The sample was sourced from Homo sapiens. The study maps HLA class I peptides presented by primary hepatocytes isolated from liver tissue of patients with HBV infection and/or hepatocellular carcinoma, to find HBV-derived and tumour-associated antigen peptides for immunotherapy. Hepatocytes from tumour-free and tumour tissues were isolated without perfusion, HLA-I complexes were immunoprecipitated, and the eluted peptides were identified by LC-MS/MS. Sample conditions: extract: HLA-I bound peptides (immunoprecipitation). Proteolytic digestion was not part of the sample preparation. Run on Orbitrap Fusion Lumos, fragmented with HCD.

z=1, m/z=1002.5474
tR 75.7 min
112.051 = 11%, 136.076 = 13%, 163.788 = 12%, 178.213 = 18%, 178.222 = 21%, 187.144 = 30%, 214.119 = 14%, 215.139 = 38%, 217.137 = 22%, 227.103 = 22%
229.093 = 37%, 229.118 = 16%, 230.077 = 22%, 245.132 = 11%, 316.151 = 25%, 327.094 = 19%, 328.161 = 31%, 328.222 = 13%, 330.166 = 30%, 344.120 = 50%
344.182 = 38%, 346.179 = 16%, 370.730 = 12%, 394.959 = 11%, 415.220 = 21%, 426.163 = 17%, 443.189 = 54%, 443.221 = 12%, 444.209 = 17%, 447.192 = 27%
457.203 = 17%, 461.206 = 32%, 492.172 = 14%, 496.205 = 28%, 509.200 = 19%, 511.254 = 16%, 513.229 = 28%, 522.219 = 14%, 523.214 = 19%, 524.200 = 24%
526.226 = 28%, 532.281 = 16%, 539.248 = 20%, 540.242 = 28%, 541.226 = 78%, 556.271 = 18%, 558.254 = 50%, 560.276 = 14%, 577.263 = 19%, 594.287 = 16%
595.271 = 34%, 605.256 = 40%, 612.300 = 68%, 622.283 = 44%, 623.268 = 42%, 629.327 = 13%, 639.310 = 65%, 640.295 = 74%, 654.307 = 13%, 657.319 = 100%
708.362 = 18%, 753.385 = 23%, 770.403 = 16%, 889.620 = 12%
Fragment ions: 187.144 -> a2 | 215.139 -> b2 | 328.161 -> int NNV | 328.222 -> y3-H2O | 330.166 -> b3 | 344.120 -> int DNN | 443.189 -> int DNNV | 444.209 -> b4 | 457.203 -> int LDNN | 540.242 -> b5-H2O | 541.226 -> b5-NH3 | 558.254 -> b5 | 629.327 -> a6 | 639.310 -> b6-H2O | 640.295 -> b6-NH3 | 657.319 -> b6 | 753.385 -> b7-NH3 | 770.403 -> b7
ID: TLDNNVLTL (near certain)
Molecular formula: C43H75N11O16
Calculated mass: 1001.5393 Da
Precursor error: +0.8 ppm
Share of listed intensity explained: 42%
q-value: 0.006
Protein's organism: Homo sapiens
Order not shown by the fragments: T1-L2, T8-L9